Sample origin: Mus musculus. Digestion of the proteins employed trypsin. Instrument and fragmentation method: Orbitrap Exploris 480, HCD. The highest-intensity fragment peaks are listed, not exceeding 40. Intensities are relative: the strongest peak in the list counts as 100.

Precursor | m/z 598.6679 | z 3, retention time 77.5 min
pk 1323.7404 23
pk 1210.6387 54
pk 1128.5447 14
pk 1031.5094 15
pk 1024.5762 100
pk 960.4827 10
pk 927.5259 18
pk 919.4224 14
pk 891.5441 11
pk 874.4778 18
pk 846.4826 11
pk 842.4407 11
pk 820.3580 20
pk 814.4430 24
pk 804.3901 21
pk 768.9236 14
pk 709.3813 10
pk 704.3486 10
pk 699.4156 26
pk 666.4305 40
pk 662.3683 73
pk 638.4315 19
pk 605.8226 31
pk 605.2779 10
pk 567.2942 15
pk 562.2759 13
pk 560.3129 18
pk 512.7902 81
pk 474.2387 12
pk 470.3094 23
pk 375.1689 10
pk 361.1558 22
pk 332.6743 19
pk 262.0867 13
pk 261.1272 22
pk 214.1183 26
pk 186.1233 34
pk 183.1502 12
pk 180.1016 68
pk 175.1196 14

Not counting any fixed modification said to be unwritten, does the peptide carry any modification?
No modifications to list.

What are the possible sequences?
  RVTIPVPAGVEDGQTVR 0.99

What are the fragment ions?
- 175.1196: y(1)
- 470.3094: b(4)
- 560.3129: y(5)
- 638.4315: a(6)
- 666.4305: b(6)
- 804.3901: y(7)
- 891.5441: b(9)
- 960.4827: y(9)
- 1031.5094: y(10)
- 1128.5447: y(11)
Likely interfering peptide: IM[+15.9949]NVIGEPIDERGPIK [z=3] - b(2) 261.1272, b(3) 375.1689, b(4) 474.2387, y(6) 699.4156, y(7) 814.4430, y(8) 927.5259, y(9) 1024.5762, y(11) 1210.6387